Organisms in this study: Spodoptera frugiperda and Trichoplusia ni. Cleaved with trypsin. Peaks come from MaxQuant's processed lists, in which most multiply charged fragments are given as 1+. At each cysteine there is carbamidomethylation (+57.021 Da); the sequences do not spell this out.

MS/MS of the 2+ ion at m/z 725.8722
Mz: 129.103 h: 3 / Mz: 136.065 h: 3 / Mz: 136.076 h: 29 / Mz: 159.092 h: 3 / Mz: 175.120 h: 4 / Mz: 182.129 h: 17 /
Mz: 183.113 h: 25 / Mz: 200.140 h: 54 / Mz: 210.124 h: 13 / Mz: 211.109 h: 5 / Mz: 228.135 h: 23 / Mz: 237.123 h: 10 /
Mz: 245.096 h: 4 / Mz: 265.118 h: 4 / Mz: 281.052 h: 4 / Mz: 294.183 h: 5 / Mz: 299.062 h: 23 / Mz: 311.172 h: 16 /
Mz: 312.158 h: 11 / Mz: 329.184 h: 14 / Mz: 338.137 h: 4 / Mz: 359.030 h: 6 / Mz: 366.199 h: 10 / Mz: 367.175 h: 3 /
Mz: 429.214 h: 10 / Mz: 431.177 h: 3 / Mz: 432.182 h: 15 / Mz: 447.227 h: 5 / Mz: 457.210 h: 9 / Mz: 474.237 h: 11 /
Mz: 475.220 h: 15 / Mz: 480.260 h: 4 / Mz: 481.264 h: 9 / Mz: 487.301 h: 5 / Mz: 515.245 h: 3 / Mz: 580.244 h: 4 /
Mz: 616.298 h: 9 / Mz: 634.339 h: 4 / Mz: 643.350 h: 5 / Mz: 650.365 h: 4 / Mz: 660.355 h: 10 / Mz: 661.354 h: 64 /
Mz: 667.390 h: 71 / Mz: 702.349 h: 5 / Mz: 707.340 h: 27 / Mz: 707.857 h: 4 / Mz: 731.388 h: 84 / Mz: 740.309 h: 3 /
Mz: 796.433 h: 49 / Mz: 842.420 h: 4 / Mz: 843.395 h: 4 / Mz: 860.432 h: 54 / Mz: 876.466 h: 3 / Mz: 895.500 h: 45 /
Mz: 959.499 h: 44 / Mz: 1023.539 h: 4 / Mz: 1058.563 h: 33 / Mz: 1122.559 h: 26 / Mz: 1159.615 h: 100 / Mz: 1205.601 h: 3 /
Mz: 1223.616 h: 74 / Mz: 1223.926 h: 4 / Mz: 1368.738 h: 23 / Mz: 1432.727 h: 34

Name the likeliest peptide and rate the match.
QVTYVEPM(ox)GGVVR
Reliability: confident, 99%

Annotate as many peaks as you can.
136.08 immonium Y; 175.12 y1; 200.14 a2; 210.12 b2-H2O; 211.11 b2-NH3; 228.14 b2; 237.12 internal-TY-CO; 245.10 internal-PM(ox); 265.12 internal-TY; 311.17 b3-H2O; 312.16 b3-NH3; 329.18 b3; 366.20 y7++; 474.24 b4-H2O; 475.22 b4-NH3; 480.26 y9++; 487.30 y5; 634.34 y6; 667.39 y7-CH4SO; 702.35 b6-H2O; 731.39 y7; 796.43 y8-CH4SO; 842.42 y8-H2O; 843.40 y8-NH3; 860.43 y8; 895.50 y9-CH4SO; 959.50 y9; 1058.56 y10-CH4SO; 1122.56 y10; 1159.62 y11-CH4SO; 1205.60 y11-H2O; 1223.62 y11